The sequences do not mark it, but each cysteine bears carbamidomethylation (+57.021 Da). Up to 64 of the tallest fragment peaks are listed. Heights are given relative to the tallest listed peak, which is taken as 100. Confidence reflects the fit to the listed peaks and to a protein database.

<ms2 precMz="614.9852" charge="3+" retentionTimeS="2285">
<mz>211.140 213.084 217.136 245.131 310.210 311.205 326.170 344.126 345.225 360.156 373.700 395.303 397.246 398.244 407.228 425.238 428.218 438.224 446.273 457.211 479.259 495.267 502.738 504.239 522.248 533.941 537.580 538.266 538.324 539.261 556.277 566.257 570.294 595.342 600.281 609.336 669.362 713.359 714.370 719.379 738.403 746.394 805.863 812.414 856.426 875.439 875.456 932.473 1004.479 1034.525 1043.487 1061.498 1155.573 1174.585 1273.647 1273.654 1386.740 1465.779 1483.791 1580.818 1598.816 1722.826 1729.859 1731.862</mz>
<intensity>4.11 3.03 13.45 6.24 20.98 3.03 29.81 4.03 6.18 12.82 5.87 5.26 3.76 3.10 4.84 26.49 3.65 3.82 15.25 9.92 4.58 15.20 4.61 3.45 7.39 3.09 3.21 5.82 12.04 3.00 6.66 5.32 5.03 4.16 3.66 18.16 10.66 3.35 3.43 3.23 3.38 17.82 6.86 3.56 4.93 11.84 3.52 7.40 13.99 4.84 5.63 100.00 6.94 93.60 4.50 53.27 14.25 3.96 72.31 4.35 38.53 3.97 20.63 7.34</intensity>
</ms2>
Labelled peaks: 345.225: y3, 446.273: y4, 609.336: y5, 746.394: y6, 373.700: y6(2+), 875.439: y7, 438.224: y7(2+), 1004.479: y8, 502.738: y8(2+), 1061.498: y9, 1174.585: y10, 1273.654: y11, 1386.740: y12, 1483.791: y13, 495.267: y13(3+), 1598.816: y14, 1729.859: y15, 245.131: b2, 360.156: b3, 457.211: b4, 570.294: b5, 669.362: b6, 1043.487: y9-H2O, 522.248: y9-H2O(2+), 1465.779: y13-H2O, 1580.818: y14-H2O, 856.426: y15-H2O(2+), 217.136: a2, 310.210: PLV internal, 326.170: DPL internal, 344.126: MDP internal, 425.238: DPLV internal
Candidate: IMDPLVIGEEHYTVAR, probability 0.99
Formula: C82H131N21O25S; Mass error: -0.4 ppm; Share of listed intensity explained: 82%; Bond coverage: 13 of 15; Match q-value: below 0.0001; Protein: ATP synthase subunit beta (atpD, Q9A2V9); Protein's organism: Caulobacter vibrioides; Observed mass: 1841.934 Da

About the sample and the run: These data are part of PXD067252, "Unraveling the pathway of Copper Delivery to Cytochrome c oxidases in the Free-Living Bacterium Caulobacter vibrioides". The specimen is from Caulobacter vibrioides NA1000. The protein sample was treated with trypsin for digestion. The experiment used timsTOF Pro as its mass spectrometer.